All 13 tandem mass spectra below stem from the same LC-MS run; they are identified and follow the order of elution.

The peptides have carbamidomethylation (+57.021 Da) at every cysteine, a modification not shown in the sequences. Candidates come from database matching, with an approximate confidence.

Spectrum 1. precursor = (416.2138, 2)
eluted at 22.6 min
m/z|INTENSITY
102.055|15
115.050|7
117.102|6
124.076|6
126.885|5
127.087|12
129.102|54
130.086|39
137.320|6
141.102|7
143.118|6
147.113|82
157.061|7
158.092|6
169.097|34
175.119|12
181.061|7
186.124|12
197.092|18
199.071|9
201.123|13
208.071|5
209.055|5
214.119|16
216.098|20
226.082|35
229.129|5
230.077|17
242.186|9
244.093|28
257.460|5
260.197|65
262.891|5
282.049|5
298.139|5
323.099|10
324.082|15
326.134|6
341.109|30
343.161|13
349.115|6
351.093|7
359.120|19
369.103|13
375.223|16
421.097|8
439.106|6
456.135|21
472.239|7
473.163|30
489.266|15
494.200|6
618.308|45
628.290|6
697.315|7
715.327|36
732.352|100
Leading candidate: VNENDIK, very high
Matched intensity: 72% | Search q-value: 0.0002 | Protein's organism: Brugia malayi
Peaks accounted for:
732.352 → y6
147.113 → y1
260.197 → y2
129.102 → y1-H2O
618.308 → y5
130.086 → y1-NH3
715.327 → y6-NH3
226.082 → internal-NE-H2O
473.163 → internal-NEND
341.109 → internal-END-H2O
244.093 → internal-NE
216.098 → internal-NE-CO
359.120 → internal-END
197.092 → b2-NH3
230.077 → internal-ND
214.119 → b2
375.223 → y3
489.266 → y4
102.055 → E immonium
343.161 → b3
186.124 → a2
242.186 → y2-H2O
472.239 → y4-NH3
326.134 → b3-NH3

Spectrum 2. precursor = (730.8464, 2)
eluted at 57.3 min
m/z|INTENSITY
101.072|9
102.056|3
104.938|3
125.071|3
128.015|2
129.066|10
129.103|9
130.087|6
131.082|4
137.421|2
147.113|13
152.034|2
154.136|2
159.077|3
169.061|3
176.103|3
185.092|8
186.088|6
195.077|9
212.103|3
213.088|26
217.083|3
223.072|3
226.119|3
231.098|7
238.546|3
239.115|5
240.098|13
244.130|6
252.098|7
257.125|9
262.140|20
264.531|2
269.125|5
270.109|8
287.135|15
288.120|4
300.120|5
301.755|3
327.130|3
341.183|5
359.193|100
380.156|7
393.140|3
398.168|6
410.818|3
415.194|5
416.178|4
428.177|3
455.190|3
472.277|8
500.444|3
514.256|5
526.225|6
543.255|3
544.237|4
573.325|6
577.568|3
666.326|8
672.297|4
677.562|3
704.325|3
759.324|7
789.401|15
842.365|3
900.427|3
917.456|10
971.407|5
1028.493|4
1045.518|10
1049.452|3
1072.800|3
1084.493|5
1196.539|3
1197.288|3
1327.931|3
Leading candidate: (ac)-STGQQQSETLPDK, very high
Matched intensity: 72% | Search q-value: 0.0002 | Protein's organism: Brugia malayi
Peaks accounted for:
359.193 → y3
213.088 → b2-H2O
262.140 → y2
789.401 → y7
287.135 → internal-TGQ
147.113 → y1
1045.518 → y9
917.456 → y8
129.103 → y1-H2O
101.072 → Q immonium
257.125 → internal-QQ
270.109 → b3-H2O
472.277 → y4
666.326 → y12^2
231.098 → b2
759.324 → b7
573.325 → y5
130.087 → y1-NH3
526.225 → b5-H2O
186.088 → internal-GQ
398.168 → b4-H2O
244.130 → y2-H2O
971.407 → b9-H2O
341.183 → y3-H2O
1084.493 → b10-H2O
415.194 → internal-TGQQ
514.256 → y9-H2O^2
269.125 → internal-TGQ-H2O
672.297 → b6
544.237 → b5
131.082 → internal-TG-CO
416.178 → b4
1028.493 → y9-NH3
288.120 → b3
217.083 → internal-SE
159.077 → internal-TG
900.427 → y8-NH3
102.056 → a1

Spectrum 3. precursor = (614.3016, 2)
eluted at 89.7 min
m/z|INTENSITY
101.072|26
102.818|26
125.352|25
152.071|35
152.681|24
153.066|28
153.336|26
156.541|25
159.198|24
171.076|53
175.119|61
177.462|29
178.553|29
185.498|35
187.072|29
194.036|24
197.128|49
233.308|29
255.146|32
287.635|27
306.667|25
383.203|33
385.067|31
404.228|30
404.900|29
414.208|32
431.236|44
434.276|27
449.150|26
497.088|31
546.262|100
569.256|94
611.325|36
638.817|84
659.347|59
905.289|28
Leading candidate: (pyro)-QLTNELDQQR, high
Matched intensity: 35% | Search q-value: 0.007 | Protein's organism: Brugia malayi
Peaks accounted for:
546.262 → y4
569.256 → b5
175.119 → y1
659.347 → y5
197.128 → a2
431.236 → y3
414.208 → y3-NH3
101.072 → Q immonium

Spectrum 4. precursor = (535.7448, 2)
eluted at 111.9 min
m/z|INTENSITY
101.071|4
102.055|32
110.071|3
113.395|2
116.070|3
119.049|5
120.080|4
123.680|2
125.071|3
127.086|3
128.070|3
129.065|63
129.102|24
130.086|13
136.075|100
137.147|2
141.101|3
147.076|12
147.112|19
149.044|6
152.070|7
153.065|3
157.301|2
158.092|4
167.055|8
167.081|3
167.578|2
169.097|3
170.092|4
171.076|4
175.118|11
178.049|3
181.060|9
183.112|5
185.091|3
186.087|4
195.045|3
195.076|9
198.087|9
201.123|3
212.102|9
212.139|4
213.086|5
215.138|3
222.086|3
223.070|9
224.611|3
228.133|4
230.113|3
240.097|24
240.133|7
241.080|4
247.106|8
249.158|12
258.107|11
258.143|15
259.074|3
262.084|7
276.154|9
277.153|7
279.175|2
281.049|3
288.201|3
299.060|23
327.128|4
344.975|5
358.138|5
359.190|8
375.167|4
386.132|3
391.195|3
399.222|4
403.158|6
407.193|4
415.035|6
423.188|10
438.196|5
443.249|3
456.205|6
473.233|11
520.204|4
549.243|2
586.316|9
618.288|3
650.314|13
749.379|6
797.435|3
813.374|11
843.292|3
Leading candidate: EQYLNM(ox)EK, very high
Matched intensity: 48% | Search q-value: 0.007
Peaks accounted for:
136.075 → Y immonium
102.055 → a1
240.097 → b2-H2O
129.102 → y1-H2O
147.112 → y1
258.143 → y2-H2O
130.086 → y1-NH3
650.314 → y5
258.107 → b2
473.233 → y4-CH4SO
813.374 → y6
423.188 → y3
276.154 → y2
586.316 → y5-CH4SO
359.190 → y3-CH4SO
749.379 → y6-CH4SO
403.158 → b3-H2O
375.167 → internal-LNM(ox)
520.204 → y4-NH3
407.193 → y6^2
241.080 → b2-NH3
101.071 → Q immonium
391.195 → internal-YLN
230.113 → a2

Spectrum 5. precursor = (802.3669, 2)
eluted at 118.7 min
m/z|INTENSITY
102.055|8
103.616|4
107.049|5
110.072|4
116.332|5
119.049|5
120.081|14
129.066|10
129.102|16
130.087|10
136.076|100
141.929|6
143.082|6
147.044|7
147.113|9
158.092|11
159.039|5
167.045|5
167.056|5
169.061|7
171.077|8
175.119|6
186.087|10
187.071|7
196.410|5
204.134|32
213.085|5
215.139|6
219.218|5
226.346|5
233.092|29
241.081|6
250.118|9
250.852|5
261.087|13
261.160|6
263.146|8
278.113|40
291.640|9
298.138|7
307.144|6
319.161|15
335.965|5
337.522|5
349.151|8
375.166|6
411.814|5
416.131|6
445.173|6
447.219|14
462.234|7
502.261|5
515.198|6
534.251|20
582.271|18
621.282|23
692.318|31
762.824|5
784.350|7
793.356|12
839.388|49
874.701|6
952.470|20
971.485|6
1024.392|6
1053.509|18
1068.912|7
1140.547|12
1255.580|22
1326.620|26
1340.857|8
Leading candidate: YNADSTLFASSGADGK, very high
Matched intensity: 64% | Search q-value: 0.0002 | Protein's organism: Brugia malayi
Peaks accounted for:
136.076 → Y immonium
839.388 → y9
278.113 → b2
204.134 → y2
692.318 → y8
1326.620 → y14
621.282 → y7
1255.580 → y13
952.470 → y10
534.251 → y6
129.102 → y1-H2O
319.161 → y3
120.081 → F immonium
447.219 → y5
261.087 → b2-NH3
1140.547 → y12
793.356 → precursor-H2O^2
158.092 → internal-NA-CO
186.087 → internal-NA
130.087 → y1-NH3
129.066 → internal-GA
147.113 → y1
250.118 → a2
349.151 → b3
187.071 → internal-AD
261.160 → internal-LF
215.139 → internal-TL

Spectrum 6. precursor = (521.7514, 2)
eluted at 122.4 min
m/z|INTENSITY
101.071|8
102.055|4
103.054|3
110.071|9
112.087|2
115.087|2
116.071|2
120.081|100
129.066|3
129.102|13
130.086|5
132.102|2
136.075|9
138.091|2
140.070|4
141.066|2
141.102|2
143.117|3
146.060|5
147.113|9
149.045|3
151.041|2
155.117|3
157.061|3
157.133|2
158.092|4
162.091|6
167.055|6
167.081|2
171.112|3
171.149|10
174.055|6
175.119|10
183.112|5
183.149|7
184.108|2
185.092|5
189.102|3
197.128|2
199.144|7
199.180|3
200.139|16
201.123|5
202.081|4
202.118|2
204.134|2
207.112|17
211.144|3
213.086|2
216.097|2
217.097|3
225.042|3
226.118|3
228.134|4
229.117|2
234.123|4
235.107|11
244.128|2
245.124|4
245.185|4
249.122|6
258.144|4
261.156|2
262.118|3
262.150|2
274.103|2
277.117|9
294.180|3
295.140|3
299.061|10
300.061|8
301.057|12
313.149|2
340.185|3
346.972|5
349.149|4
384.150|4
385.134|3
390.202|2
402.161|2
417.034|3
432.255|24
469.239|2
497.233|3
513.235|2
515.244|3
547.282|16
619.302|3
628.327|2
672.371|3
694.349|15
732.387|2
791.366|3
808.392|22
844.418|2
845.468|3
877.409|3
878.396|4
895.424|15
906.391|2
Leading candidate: FSNFDGLSR, very high
Matched intensity: 49% | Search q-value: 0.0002 | Protein's organism: Brugia malayi
Peaks accounted for:
120.081 → F immonium
432.255 → y4
808.392 → y7
207.112 → a2
547.282 → y5
895.424 → y8
694.349 → y6
235.107 → b2
175.119 → y1
201.123 → internal-LS
183.112 → internal-LS-H2O
245.124 → y2-NH3
158.092 → y1-NH3
349.149 → b3
878.396 → y8-NH3
202.081 → internal-SN
234.123 → internal-NF-CO
258.144 → internal-GLS
217.097 → b2-H2O
791.366 → y7-NH3
262.118 → internal-NF
877.409 → y8-H2O
143.117 → internal-GL-CO
171.112 → internal-GL
513.235 → precursor-NH3^2
262.150 → y2
112.087 → R-NH3 immonium

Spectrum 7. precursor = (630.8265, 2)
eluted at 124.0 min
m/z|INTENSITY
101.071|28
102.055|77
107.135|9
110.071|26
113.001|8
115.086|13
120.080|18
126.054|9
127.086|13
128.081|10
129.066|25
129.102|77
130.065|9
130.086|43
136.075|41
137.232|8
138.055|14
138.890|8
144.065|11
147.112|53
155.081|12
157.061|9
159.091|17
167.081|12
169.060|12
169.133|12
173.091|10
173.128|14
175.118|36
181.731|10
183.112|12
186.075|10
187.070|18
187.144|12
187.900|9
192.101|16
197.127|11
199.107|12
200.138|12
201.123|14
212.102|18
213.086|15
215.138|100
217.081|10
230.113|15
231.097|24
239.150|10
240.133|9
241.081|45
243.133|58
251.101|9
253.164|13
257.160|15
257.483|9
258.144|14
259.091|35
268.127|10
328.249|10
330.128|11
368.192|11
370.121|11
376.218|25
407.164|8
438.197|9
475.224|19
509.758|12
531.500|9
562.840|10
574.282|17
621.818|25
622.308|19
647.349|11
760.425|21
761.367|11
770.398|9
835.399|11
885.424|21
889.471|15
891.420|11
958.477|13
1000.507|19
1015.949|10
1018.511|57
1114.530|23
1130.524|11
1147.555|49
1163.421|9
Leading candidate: IEEELRDTQK, very high
Matched intensity: 48% | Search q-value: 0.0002
Peaks accounted for:
215.138 → a2
102.055 → E immonium
129.102 → y1-H2O
243.133 → b2
1018.511 → y8
147.112 → y1
1147.555 → y9
130.086 → y1-NH3
101.071 → Q immonium
621.818 → precursor-H2O^2
376.218 → y3
1114.530 → b9
885.424 → b7
760.425 → y6
1000.507 → y8-H2O
622.308 → precursor-NH3^2
574.282 → y9^2
889.471 → y7
257.160 → y2-H2O
258.144 → y2-NH3
509.758 → y8^2
1130.524 → y9-NH3
647.349 → y5
770.398 → b6

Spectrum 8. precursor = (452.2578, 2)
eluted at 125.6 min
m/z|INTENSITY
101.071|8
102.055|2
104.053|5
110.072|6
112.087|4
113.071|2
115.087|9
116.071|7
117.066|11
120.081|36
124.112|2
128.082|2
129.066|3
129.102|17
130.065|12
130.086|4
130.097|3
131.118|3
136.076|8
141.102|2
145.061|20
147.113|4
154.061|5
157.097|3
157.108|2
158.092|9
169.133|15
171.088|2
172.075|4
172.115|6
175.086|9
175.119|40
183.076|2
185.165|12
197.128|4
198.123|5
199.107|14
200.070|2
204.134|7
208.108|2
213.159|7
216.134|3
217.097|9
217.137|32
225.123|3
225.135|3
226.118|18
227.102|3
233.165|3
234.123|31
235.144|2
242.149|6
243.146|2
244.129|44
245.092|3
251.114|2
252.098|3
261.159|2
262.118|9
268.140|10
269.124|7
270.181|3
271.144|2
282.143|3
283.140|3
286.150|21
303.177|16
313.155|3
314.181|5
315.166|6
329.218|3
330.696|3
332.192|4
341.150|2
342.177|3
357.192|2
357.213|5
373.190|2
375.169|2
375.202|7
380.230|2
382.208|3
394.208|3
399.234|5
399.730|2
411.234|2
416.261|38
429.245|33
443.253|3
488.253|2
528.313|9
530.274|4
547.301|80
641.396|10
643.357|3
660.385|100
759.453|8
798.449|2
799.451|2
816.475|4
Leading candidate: SGVLMIQR, very high
Matched intensity: 56% | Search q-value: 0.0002 | Protein's organism: Brugia malayi
Peaks accounted for:
660.385 → y5
547.301 → y4
244.129 → b3
175.119 → y1
416.261 → y3
286.150 → y2-NH3
145.061 → b2
226.118 → b3-H2O
129.102 → internal-GV-CO
303.177 → y2
185.165 → internal-VL-CO
117.066 → a2
158.092 → y1-NH3
759.453 → y6
101.071 → Q immonium
213.159 → internal-VL
242.149 → internal-IQ
357.213 → b4
104.053 → M immonium
399.234 → y3-NH3
530.274 → y4-NH3
816.475 → y7
112.087 → R-NH3 immonium
216.134 → a3
643.357 → y5-NH3
157.097 → internal-GV
329.218 → a4
270.181 → internal-GVL
443.253 → precursor-H2O^2
330.696 → y5^2
380.230 → y6^2
799.451 → y7-NH3
373.190 → internal-MIQ
157.108 → y1-H2O
488.253 → b5

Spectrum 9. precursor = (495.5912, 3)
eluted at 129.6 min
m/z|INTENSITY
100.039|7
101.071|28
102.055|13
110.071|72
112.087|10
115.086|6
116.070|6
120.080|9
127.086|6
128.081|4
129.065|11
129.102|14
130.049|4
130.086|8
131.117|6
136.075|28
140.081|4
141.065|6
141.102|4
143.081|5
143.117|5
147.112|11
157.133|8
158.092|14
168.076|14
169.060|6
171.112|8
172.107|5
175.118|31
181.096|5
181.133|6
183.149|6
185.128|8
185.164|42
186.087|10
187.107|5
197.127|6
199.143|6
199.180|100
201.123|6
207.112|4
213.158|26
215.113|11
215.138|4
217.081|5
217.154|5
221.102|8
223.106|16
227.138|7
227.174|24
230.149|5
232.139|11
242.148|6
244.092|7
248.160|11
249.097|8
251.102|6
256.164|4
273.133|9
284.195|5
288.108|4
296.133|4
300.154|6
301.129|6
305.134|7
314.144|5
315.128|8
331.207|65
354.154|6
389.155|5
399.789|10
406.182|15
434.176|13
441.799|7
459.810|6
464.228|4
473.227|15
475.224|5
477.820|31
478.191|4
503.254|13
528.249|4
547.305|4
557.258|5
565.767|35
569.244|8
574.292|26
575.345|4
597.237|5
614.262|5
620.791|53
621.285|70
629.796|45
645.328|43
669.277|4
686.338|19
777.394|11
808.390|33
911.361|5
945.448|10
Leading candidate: LIQGQHYAAGDVGR, very high
Matched intensity: 62% | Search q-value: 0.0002 | Protein's organism: Brugia malayi
Peaks accounted for:
199.180 → a2
110.071 → H immonium
621.285 → y12-NH3^2
331.207 → y3
620.791 → y12-H2O^2
629.796 → y12^2
645.328 → y7
565.767 → y11^2
808.390 → y8
175.118 → y1
136.075 → Y immonium
101.071 → Q immonium
574.292 → y6
227.174 → b2
686.338 → y13^2
473.227 → y9^2
158.092 → y1-NH3
503.254 → y5
129.065 → internal-AG
232.139 → y2
215.113 → y2-NH3
945.448 → y9
112.087 → R-NH3 immonium
186.087 → internal-QG
273.133 → internal-HY-CO
315.128 → internal-AAGD
244.092 → internal-AGD
301.129 → internal-HY
242.148 → internal-IQ
115.086 → internal-AA-CO
143.081 → internal-AA
314.144 → internal-QGQ
528.249 → y10-H2O^2
464.228 → y9-H2O^2

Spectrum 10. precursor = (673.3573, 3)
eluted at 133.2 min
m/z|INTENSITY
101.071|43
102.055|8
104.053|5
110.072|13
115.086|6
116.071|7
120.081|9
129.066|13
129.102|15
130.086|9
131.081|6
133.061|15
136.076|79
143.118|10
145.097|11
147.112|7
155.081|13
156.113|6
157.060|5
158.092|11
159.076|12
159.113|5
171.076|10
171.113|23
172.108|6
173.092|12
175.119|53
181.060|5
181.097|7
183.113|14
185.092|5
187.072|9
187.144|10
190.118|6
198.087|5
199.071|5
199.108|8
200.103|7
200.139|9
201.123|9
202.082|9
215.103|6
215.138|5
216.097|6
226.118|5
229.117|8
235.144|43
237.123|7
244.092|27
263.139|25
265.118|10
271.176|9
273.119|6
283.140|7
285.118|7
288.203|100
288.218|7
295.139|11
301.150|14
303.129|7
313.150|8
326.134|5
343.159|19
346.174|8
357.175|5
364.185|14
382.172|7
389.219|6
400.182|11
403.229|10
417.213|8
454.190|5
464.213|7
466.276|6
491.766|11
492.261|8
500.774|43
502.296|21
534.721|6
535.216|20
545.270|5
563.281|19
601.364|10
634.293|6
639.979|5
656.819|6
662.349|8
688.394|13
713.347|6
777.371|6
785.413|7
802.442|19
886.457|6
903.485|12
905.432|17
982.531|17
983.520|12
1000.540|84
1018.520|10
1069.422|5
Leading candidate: VYTAQVDQLPTNSVVDLR, very high
Matched intensity: 75% | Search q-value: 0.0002 | Protein's organism: Brugia malayi
Peaks accounted for:
288.203 → y2
1000.540 → y9
136.076 → Y immonium
175.119 → y1
500.774 → y9^2
235.144 → a2
101.071 → Q immonium
244.092 → internal-DQ
263.139 → b2
171.113 → internal-PT-CO
502.296 → y4
802.442 → y7
563.281 → b5
343.159 → internal-QVD
905.432 → b8
982.531 → y9-H2O
301.150 → internal-TAQ
364.185 → b3
688.394 → y6
155.081 → internal-TA-H2O
983.520 → y9-NH3
903.485 → y8
173.092 → internal-TA
158.092 → y1-NH3
145.097 → internal-TA-CO
295.139 → internal-PTN-H2O
491.766 → y9-H2O^2
400.182 → internal-PTNS
601.364 → y5
265.118 → internal-YT
1018.520 → b9
403.229 → y3
271.176 → y2-NH3
202.082 → internal-NS
201.123 → internal-DL-CO
417.213 → b4-H2O
313.150 → internal-PTN
199.108 → internal-PT
492.261 → y9-NH3^2
346.174 → b3-H2O
229.117 → internal-DL
662.349 → b6
285.118 → internal-TNS-H2O
464.213 → internal-YTAQ
303.129 → internal-TNS
283.140 → internal-TAQ-H2O
181.097 → internal-PT-H2O
785.413 → y7-NH3
200.103 → internal-AQ
237.123 → internal-YT-CO
777.371 → b7
886.457 → y8-NH3
172.108 → internal-AQ-CO
215.103 → internal-VD
216.097 → internal-TN
357.175 → internal-DQL
198.087 → internal-TN-H2O
545.270 → b5-H2O

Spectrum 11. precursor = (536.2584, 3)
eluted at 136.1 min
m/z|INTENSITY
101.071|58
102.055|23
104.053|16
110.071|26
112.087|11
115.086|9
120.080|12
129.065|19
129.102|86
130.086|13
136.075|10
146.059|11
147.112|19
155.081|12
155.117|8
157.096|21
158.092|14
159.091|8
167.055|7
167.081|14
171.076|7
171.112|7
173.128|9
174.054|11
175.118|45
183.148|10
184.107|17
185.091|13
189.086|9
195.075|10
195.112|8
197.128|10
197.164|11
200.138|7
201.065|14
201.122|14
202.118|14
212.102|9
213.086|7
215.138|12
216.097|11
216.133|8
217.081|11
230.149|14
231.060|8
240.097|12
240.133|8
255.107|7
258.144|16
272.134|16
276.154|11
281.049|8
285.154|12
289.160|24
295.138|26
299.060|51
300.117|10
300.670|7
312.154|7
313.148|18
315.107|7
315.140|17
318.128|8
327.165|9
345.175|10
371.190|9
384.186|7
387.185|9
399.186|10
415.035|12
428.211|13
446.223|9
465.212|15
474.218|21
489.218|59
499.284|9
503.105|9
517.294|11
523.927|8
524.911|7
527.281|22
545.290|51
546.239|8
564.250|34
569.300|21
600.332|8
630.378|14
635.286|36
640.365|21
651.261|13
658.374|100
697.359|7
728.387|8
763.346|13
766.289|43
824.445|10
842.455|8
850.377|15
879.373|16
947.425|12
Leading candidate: TKIEQQLDDMEEK, high
Matched intensity: 22% | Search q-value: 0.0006 | Protein's organism: Brugia malayi
Peaks accounted for:
129.102 → y1-H2O
101.071 → Q immonium
766.289 → y6
102.055 → E immonium
147.112 → y1
879.373 → y7
258.144 → y2-H2O
104.053 → M immonium
230.149 → b2
130.086 → y1-NH3
651.261 → y5
276.154 → y2
824.445 → b7-NH3
387.185 → y3-H2O
600.332 → b5
728.387 → b6
300.670 → b5^2

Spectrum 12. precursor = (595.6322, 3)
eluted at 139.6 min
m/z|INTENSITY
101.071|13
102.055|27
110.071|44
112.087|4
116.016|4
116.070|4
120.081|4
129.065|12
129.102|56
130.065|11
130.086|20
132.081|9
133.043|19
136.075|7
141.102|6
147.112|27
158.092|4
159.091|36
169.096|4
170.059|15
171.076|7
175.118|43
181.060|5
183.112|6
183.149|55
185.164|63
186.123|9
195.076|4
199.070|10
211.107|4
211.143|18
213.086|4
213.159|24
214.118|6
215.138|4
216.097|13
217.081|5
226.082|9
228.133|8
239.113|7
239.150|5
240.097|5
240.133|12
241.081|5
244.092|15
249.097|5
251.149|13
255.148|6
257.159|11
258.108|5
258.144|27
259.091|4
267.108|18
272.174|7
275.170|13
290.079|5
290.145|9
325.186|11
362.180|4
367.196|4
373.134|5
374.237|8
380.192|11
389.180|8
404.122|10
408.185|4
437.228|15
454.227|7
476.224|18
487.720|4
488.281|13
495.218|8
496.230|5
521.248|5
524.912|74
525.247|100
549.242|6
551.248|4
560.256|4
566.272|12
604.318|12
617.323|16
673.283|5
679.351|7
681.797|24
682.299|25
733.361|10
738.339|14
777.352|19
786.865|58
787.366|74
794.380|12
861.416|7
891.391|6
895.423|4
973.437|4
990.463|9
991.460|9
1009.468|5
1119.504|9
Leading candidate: IVPLNEEEQEKWDR, very high
Matched intensity: 48% | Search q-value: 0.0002
Peaks accounted for:
525.247 → y12^3+i
787.366 → y12^2+i
524.912 → y12^3
185.164 → a2
786.865 → y12^2
175.118 → y1
159.091 → W immonium
102.055 → E immonium
682.299 → y10^2+i
213.159 → b2
681.797 → y10^2
476.224 → y3
738.339 → y11^2
101.071 → Q immonium
604.318 → y4
325.186 → internal-PLN
733.361 → y5
991.460 → y7+i
290.145 → y2
1119.504 → y8
990.463 → y7
454.227 → internal-PLNE
861.416 → y6
673.283 → y10-NH3^2
373.134 → internal-NEE
973.437 → y7-NH3
158.092 → y1-NH3
112.087 → R-NH3 immonium
551.248 → y8-H2O^2
560.256 → y8^2

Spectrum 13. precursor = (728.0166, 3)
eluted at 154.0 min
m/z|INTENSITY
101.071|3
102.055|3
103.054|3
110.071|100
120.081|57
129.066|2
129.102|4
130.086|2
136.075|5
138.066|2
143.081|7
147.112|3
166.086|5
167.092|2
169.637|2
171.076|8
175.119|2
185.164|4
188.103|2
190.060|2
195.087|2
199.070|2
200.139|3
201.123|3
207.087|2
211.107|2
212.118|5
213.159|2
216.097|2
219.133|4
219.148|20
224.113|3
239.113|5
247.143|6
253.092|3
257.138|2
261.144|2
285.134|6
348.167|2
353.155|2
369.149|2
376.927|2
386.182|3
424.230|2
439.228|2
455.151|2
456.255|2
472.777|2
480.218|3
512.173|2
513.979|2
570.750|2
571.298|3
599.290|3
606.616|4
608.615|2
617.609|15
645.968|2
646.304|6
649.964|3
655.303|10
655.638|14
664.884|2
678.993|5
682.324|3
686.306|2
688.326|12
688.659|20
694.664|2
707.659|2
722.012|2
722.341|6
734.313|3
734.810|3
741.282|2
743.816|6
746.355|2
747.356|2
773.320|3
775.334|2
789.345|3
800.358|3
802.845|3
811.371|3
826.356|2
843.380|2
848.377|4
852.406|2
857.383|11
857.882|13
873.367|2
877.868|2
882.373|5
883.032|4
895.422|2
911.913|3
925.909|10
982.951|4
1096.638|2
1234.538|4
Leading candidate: FVNTHFTQGSDHDINHLVT, very high
Matched intensity: 57% | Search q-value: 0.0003 | Protein's organism: Brugia malayi
Peaks accounted for:
110.071 → H immonium
120.081 → F immonium
219.148 → a2
857.882 → b15^2+i
857.383 → b15^2
925.909 → b16^2
722.341 → precursor-NH3^3
247.143 → b2
743.816 → b13^2
285.134 → internal-HF
239.113 → internal-TH
678.993 → y18^3
185.164 → internal-LV-CO
848.377 → b15-H2O^2
1234.538 → b11
219.133 → y2
800.358 → b14^2
480.218 → internal-HDIN
734.810 → b13-H2O^2
102.055 → y1-H2O
253.092 → internal-DH
571.298 → a5
101.071 → Q immonium
386.182 → internal-THF
599.290 → b5
201.123 → y2-H2O
353.155 → internal-NTH
686.306 → b12^2
213.159 → internal-LV
188.103 → internal-NT-CO
257.138 → internal-HF-CO
746.355 → b6
645.968 → y17^3
455.151 → internal-SDHD
722.012 → precursor-H2O^3
216.097 → internal-NT

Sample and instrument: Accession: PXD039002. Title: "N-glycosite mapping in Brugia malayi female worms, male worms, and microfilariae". In terms of species, the sample is from Brugia malayi. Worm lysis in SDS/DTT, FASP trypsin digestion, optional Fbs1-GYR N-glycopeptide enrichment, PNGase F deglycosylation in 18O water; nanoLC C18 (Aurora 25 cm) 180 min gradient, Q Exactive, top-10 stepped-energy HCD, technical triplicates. Recorded for this sample: material: whole worms; time: adult male; treatment: PNGase F deglycosylation in 18O water; extract: total tryptic peptides (no enrichment). The proteins had been digested by trypsin. What were the spectra measured on? Q Exactive.